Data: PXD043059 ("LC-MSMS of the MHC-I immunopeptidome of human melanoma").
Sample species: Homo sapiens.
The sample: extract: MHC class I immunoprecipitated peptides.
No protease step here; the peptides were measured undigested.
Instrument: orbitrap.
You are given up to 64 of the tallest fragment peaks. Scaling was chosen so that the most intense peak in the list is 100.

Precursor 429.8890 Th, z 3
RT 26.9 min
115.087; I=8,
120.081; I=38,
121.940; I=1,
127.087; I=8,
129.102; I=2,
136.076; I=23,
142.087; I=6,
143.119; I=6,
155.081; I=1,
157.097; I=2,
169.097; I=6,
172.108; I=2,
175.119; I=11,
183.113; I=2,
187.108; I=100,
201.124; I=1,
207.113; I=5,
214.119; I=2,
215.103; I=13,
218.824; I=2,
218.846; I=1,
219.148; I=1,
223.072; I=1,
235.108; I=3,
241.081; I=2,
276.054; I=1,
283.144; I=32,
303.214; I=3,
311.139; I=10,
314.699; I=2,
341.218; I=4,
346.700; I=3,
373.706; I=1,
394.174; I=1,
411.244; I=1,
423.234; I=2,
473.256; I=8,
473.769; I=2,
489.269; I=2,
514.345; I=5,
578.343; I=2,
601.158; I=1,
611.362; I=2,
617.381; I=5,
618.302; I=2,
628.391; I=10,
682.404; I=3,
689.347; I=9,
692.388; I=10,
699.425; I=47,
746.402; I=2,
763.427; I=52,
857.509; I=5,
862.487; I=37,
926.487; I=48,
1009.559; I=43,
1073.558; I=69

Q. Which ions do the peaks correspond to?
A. 120.081 immonium F, 136.076 immonium Y, 175.119 y_1+, 187.108 a_2+, 207.113 internal YA-CO, 215.103 b_2+, 235.108 internal YA, 283.144 internal FY-CO, 303.214 y_2+, 311.139 internal FY, 314.699 y_5-CH4SO++, 346.700 y_5++, 373.706 y_6-NH3++, 514.345 y_4-CH4SO+, 578.343 y_4+, 628.391 y_5-CH4SO+, 692.388 y_5+, 699.425 y_6-CH4SO+, 746.402 y_6-NH3+, 763.427 y_6+, 862.487 y_7-CH4SO+, 926.487 y_7+, 1009.559 y_8-CH4SO+, 1073.558 y_8+

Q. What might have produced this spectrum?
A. DVFYANM[Oxidation]KKR, very strong, 99%